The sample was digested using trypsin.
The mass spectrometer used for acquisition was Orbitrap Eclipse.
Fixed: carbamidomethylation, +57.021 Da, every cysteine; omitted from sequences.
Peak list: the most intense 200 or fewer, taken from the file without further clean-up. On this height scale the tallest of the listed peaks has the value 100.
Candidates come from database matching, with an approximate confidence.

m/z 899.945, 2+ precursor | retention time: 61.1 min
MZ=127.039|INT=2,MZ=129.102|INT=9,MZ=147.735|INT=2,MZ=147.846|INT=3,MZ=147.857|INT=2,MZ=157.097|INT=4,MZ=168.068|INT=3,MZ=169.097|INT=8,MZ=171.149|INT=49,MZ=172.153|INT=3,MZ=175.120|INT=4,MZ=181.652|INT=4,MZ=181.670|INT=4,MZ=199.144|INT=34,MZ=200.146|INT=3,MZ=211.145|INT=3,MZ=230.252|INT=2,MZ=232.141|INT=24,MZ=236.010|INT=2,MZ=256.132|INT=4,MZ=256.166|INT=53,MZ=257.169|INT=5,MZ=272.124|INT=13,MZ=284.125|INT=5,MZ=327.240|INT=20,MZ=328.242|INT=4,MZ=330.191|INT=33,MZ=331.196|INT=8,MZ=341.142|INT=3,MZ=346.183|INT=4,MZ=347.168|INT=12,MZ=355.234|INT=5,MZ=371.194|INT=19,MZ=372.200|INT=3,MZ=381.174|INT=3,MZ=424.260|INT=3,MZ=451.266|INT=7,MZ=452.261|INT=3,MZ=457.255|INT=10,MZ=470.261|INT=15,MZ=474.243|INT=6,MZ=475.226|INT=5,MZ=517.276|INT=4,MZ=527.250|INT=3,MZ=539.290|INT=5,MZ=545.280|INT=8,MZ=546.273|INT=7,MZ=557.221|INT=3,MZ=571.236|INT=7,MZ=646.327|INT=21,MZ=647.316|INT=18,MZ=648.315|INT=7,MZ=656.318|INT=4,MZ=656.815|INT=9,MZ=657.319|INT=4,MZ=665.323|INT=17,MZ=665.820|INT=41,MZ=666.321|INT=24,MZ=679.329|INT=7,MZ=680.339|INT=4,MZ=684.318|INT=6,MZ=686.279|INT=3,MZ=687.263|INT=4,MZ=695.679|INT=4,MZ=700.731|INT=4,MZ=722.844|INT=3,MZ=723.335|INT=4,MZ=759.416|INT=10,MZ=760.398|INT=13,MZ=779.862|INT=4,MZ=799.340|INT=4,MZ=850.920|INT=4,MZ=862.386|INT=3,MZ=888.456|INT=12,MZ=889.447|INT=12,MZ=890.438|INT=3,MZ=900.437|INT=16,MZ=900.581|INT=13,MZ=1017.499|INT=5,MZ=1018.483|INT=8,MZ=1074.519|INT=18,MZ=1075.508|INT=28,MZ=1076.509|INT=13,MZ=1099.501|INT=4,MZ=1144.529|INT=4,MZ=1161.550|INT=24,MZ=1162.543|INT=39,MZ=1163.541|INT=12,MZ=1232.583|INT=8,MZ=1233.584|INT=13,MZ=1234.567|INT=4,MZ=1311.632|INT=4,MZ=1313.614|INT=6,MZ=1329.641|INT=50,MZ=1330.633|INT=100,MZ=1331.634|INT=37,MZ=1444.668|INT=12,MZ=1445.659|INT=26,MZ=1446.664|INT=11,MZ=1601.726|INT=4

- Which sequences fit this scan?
  VVGVDPASGEEITAQNGR
P(correct): 90%

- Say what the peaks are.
  - 256.166: b3
- 1329.641: y13
- 171.149: a2
- 199.144: b2
- 1161.550: y11
- 232.141: y2
- 646.327: y6
- 327.240: a4
- 371.194: VGVD internal
- 1074.519: y10
- 665.323: y13(2+)
- 470.261: b5
- 272.124: GVD internal
- 888.456: y8
- 1444.668: y14
- 759.416: y7
- 656.815: y13-NH3(2+)
- 129.102: VG-CO internal
- 1232.583: y12
- 545.280: y5
- 169.097: PA internal
- 571.236: PASGEE internal
- 474.243: y4
- 355.234: b4
- 257.169: b3 M+1
- 284.125: DPA internal
- 1017.499: y9
- 157.097: VG internal
- 1144.529: y11-NH3
- 656.318: y13-H2O(2+)
- 346.183: y3
- 175.120: y1
- 328.242: a4 M+1
- 657.319: y13-NH3(2+) M+1
- 1311.632: y13-H2O
- 722.844: y14(2+)
- 372.200: VGVD internal M+1
- 200.146: b2 M+1
- 172.153: a2 M+1

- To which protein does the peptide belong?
  DNA topoisomerase 1 (topA, P9WG49), residues 789 to 806.

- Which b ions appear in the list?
  b2, b3, b4 and b5.

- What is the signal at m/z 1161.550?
  What appears at m/z 1161.550 is y11, namely the last 11 residues (SGEEITAQNGR), charge 1+.

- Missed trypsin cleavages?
  Missed sites: 0.